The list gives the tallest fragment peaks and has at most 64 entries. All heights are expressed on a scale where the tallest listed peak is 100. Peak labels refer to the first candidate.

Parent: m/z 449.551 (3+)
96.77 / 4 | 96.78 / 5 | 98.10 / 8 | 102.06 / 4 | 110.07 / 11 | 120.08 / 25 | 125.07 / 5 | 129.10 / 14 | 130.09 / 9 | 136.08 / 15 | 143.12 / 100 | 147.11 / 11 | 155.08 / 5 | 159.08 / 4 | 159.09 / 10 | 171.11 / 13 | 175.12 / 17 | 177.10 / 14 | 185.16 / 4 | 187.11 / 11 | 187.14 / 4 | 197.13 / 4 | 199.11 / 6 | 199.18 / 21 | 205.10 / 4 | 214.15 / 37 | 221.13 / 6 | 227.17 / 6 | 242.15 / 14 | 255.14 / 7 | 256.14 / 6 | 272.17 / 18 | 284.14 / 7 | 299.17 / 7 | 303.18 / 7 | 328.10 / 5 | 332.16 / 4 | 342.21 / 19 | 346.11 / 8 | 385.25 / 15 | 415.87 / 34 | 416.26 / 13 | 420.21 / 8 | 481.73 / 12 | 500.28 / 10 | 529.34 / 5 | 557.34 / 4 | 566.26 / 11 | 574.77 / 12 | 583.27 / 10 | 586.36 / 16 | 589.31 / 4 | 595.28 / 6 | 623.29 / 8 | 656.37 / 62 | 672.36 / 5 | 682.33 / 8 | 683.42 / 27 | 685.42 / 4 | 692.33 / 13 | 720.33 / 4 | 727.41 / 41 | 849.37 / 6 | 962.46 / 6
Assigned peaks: 147.11 (y1+), 420.21 (y4+), 583.27 (y5+), 720.33 (y6+), 849.37 (y7+), 962.46 (y8+), 481.73 (y8++), 574.77 (y9++), 623.29 (y10++), 415.87 (y10+++), 199.11 (b2+), 129.10 (y1-H2O+), 130.09 (y1-NH3+), 566.26 (y9-NH3++), 171.11 (a2+), 102.06 (immonium E), 110.07 (immonium H), 136.08 (immonium Y), 159.09 (immonium W)
First choice: TPWLEHYGTDK
Estimated confidence: 0.99
Competing matches: nothing close
Modified residues: none | Calculated mass: 1345.6303 Da | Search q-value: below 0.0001 | Residues the ladder does not order: G8-D10
Likely interfering peptide: LIESM(+15.99)APGIIQR (3+), giving 175.12 (y1+), 227.17 (b2+), 303.18 (y2+), 416.26 (y3+), 529.34 (y4+), 586.36 (y5+), 683.42 (y6+)

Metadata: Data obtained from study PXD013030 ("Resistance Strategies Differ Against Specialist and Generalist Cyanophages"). The sample: organism: Synechococcus; treatment: cyanophage infection. Digestion: trypsin. Spectra were recorded on Q Exactive using HCD fragmentation.